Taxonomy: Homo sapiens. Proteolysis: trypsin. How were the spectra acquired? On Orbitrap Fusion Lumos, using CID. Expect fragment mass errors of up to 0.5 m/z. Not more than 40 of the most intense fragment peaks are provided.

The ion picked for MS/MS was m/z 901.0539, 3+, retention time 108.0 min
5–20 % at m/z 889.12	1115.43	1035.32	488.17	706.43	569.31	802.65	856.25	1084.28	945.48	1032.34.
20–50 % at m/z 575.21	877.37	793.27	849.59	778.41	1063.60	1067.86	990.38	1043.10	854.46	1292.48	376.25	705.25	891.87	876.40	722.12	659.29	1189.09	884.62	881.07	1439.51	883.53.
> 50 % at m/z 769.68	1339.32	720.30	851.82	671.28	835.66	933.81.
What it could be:
#1 [TMT6plex]-LQLS[Phospho]DEES[Phospho]VFEEALM[Oxidation]SPDTR (0.90)
Formula: C105[13C]4H176N25[15N]O47P2S | Calculated monoisotopic mass: 2700.1482 Da | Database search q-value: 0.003 | Species: Homo sapiens | Precursor neutral mass: 2700.140 Da
Annotated peaks: b4^2+ (376.25), y4 (488.17), y5 (575.21), y6-NH3 (705.25), b10-H3PO4^2+ (720.30), y6 (722.12), b10^2+ (769.68), y7 (835.66), b12-H3PO4^2+ (849.59), b13^2+ (933.81), b14^2+ (990.38), y9 (1035.32), b15^2+ (1063.60), b9-H3PO4 (1292.48), b10-H3PO4 (1439.51)